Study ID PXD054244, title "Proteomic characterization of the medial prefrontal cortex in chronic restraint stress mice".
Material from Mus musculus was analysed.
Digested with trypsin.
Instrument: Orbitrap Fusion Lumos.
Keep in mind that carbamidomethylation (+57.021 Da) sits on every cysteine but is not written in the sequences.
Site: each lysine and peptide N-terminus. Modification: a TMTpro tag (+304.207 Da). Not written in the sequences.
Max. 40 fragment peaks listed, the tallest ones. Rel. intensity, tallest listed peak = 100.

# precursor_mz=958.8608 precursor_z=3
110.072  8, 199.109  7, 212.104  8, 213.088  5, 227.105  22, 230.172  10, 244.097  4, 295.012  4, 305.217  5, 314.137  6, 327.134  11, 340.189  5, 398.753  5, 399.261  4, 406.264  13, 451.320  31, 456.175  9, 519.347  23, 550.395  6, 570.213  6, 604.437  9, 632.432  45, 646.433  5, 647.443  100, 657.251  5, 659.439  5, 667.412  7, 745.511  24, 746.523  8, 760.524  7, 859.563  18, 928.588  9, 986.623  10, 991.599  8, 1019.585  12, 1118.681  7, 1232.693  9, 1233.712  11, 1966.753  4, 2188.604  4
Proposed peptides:
1) TLILNCVNPDNENSPEIPVK, 99%
PTMs: only the fixed ones
Chemical formula: C113[13C]14H210N28[15N]4O40S
Mass error: +5.3 ppm
Intensity explained: 81%
Bond coverage: 12 of 19
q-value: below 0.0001
Protein: Plexin-A2 (Plxna2, P70207)
Residues: 1499-1518
Stretches of unproven order: V7-N8, P9-S14, P15-E16
Interpreted peaks: 199.109 (PE-CO internal), 212.104 (NP internal), 213.088 (PD internal), 227.105 (PE internal), 305.217 (tag ion), 314.137 (SPE internal), 327.134 (NPD internal), 340.189 (PEI internal), 406.264 (b1), 451.320 (y1), 456.175 (PDNE internal), 519.347 (b2), 550.395 (y2), 570.213 (PDNEN internal), 604.437 (a3), 632.432 (b3), 647.443 (y3), 657.251 (PDNENS internal), 745.511 (b4), 760.524 (y4), 859.563 (b5), 986.623 (y6), 991.599 (a6), 1019.585 (b6), 1232.693 (b8)